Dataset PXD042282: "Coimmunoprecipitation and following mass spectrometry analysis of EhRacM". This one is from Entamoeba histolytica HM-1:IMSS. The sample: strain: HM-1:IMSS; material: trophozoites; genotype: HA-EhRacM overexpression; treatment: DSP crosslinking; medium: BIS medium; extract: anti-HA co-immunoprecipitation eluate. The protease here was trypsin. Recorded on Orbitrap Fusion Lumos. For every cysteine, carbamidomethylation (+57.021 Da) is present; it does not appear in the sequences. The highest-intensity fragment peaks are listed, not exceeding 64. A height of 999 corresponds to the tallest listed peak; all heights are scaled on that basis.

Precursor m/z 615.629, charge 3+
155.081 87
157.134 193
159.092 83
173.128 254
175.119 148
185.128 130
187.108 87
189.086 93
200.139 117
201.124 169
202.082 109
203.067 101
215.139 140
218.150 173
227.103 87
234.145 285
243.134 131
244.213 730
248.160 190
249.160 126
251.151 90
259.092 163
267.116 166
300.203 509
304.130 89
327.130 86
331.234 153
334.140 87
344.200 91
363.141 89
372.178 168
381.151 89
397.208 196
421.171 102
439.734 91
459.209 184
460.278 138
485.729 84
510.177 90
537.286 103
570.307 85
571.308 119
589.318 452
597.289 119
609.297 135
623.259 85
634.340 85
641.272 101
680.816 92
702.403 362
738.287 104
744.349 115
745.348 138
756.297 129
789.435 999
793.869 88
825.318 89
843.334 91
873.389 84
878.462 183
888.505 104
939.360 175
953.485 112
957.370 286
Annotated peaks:
218.15	y2
331.23	y3
460.28	y4
589.32	y5
702.40	y6
789.44	y7
888.51	y8
381.15	b3
641.27	b5
756.30	b6
843.33	b7
957.37	b8
200.14	y2-H2O
201.12	y2-NH3
571.31	y5-H2O
363.14	b3-H2O
510.18	b4-H2O
623.26	b5-H2O
738.29	b6-H2O
825.32	b7-H2O
939.36	b8-H2O
372.18	IEE internal
459.21	SIEE internal
Candidate peptides: {"ENHM[Oxidation]LDSNVSIEELAK": "high"}
Modifications: oxidation on M4
Molecular formula: C76H125N21O30S
Calculated mass: 1843.8622 Da
Matched intensity: 42%
Cleavages seen: 11 of 15
Organism: Entamoeba histolytica
Measured neutral mass: 1843.865 Da
Residues whose order the peaks leave open: E1-H3, M4-L5, A15-K16